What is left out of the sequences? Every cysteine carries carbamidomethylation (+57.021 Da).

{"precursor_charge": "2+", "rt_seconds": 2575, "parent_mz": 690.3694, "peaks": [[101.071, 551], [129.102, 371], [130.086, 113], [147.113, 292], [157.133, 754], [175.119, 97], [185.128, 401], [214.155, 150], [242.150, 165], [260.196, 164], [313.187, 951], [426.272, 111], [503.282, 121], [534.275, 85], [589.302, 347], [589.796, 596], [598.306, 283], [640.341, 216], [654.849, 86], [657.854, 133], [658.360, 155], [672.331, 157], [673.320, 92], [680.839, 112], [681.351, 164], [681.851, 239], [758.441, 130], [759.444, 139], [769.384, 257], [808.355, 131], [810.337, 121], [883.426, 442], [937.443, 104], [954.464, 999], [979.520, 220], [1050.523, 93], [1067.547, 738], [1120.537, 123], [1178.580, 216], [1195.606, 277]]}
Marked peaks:
- 147.11: y1
- 260.20: y2
- 503.28: y4
- 640.34: y5
- 769.38: y6
- 883.43: y7
- 954.46: y8
- 1067.55: y9
- 534.28: y9^2+
- 1195.61: y10
- 598.31: y10^2+
- 654.85: y11^2+
- 185.13: b2
- 313.19: b3
- 426.27: b4
- 1120.54: b10
- 129.10: y1-18
- 130.09: y1-17
- 937.44: y8-17
- 1050.52: y9-17
- 1178.58: y10-17
- 589.30: y10-18^2+
- 589.80: y10-17^2+
- 157.13: a2
- 681.85: precursor-17^2+
- 214.16: internal IQ-28
- 242.15: internal IQ
- 101.07: imm(Q)
What it could be:
- AIQIANEHNELK, probability 99%
Molecular formula: C59H98N18O20
Monoisotopic mass: 1378.7205 Da
Error: +2.7 ppm
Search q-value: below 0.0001
Stretches of unproven order: N9-E10

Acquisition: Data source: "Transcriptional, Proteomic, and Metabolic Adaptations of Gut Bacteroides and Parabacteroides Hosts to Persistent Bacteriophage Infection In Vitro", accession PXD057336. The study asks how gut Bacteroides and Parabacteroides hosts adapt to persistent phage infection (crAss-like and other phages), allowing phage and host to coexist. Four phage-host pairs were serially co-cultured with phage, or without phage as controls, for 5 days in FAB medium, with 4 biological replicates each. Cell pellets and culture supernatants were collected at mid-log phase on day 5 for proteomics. Digestion: trypsin. Acquired on Orbitrap Exploris 480 with HCD.